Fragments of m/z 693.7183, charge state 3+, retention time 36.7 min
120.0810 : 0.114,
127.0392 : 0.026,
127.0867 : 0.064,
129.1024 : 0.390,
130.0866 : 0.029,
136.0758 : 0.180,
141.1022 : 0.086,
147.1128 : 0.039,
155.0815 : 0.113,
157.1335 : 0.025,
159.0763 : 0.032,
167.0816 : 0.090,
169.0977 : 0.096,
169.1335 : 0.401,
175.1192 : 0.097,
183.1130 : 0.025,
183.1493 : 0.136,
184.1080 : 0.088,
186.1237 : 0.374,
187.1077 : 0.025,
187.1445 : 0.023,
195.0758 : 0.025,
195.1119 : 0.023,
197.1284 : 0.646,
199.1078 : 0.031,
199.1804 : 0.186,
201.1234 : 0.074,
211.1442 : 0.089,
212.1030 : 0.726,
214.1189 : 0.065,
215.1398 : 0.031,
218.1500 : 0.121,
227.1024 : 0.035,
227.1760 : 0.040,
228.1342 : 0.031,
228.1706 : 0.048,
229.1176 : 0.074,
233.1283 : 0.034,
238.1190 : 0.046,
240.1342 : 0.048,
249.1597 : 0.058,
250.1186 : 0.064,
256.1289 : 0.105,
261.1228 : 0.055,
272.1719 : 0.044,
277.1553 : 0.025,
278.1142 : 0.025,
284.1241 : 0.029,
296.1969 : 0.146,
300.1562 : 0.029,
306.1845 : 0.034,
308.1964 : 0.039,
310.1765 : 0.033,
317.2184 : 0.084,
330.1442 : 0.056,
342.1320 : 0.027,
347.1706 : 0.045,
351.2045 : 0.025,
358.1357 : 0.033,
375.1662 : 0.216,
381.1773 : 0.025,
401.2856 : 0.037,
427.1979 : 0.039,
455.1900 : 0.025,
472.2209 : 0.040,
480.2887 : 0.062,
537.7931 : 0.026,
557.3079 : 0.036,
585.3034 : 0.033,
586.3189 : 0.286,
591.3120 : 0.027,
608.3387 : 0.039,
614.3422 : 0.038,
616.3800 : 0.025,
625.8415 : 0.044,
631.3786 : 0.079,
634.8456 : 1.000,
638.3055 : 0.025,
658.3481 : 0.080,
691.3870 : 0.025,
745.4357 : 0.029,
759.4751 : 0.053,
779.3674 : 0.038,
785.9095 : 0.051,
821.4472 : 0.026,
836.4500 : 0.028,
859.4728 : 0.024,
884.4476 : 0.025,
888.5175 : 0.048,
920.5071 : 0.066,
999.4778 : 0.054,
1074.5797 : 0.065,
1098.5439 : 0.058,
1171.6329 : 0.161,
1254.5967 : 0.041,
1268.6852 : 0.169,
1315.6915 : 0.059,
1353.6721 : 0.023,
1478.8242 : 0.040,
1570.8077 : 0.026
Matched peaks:
ion	m/z
immonium Y	136.08
y1	175.12
a2	199.18
b2	227.18
int(PGE)	284.12
int(PLP)	308.20
int(PNY)	375.17
int(PPGE)	381.18
y3	401.29
int(PNYP)	472.22
y9^2+	537.79
int(PNYPL)	585.30
y10^2+	586.32
int(PLPPGE)	591.31
y11-18^2+	625.84
y5	631.38
y11^2+	634.85
y12^2+	691.39
y6	759.48
y14^2+	821.45
y7	888.52
y9	1074.58
y10	1171.63
y11	1268.69
y13	1478.82
Peptide: IIPNYPLPPGEEKTEILR (prob. 99%)
Calculated monoisotopic mass: 2078.1412 Da; Neutral mass: 2078.133 Da; Termini: one end was not made by the enzyme; Residues the ladder does not order: P3-N4, G10-E11, T14-E15

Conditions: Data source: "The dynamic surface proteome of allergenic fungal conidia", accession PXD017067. The study profiles surface-exposed and secreted proteins of allergenic fungal conidia by trypsin shaving, comparing the Aspergillus fumigatus surface proteome across growth temperatures and germination stages, and extends the comparison to Alternaria alternata, Penicillium rubens and Cladosporium herbarum. Conditions of this sample: organism: Alternaria alternata; material: resting conidia. Digested with trypsin. Spectra were acquired on Q Exactive.